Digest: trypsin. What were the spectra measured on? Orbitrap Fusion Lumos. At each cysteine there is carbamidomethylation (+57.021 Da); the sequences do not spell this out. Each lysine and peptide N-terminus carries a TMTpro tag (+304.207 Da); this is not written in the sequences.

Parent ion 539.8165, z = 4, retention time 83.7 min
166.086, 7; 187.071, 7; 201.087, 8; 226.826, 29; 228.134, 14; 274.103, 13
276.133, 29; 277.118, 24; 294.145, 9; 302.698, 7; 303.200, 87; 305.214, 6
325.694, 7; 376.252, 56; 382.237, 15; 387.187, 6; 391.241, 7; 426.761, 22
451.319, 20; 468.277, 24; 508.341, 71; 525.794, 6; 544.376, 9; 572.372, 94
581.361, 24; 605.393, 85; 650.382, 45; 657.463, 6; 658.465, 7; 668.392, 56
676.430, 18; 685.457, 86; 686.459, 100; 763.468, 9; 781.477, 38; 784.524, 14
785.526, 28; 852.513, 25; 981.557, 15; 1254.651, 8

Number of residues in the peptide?
Number of residues: 15.

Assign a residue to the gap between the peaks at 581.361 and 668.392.
The match is serine (S): gap 87.031, residue mass 87.032.

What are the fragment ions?
451.319 y_1, 508.341 y_2, 605.393 y_3, 303.200 y_3^2, 676.430 y_4, 468.277 b_1, 581.361 b_2, 668.392 b_3, 781.477 b_4, 852.513 b_5, 981.557 b_6, 1254.651 b_9, 650.382 b_3-18, 763.468 b_4-18, 187.071 int. GE, 201.087 int. AE, 274.103 int. ESG, 387.187 int. SGEL, 305.214 tag ion

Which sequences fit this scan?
{"YLSIAESGELLAPGK": 0.99}